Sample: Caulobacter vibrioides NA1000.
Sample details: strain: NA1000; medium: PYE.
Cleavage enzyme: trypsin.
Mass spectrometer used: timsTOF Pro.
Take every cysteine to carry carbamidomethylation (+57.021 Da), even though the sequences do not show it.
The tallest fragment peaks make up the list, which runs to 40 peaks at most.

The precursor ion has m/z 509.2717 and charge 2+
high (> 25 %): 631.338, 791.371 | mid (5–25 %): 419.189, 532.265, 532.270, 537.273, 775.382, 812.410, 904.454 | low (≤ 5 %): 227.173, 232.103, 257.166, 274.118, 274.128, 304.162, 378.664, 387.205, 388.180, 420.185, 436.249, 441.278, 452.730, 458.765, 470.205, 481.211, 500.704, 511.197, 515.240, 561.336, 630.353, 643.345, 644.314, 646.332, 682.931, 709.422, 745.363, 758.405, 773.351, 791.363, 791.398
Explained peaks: 304.162 -> y2 +RE | 419.189 -> y3 +D | 532.270 -> y4 +L | 631.338 -> y5 +V | 791.371 -> y6 +C | 904.454 -> y7 +L | 452.730 -> y7++ | 227.173 -> b2 +IL | 387.205 -> b3 +C | 515.240 -> y4-NH3 | 773.351 -> y6-H2O
Peptide candidates: {"ILCVLDRE": "99%"}
PTMs: only the fixed ones; Monoisotopic mass: 1016.5325 Da; Precursor mass error: -3.6 ppm; Explained intensity: 70%; Backbone bonds with an ion: 6 of 7; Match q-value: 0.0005; Source protein: Glycine--tRNA ligase beta subunit (glyS, A0A0H3C804); Location: 151-158; Precursor neutral mass: 1016.529 Da; Residues whose order the peaks leave open: R7-E8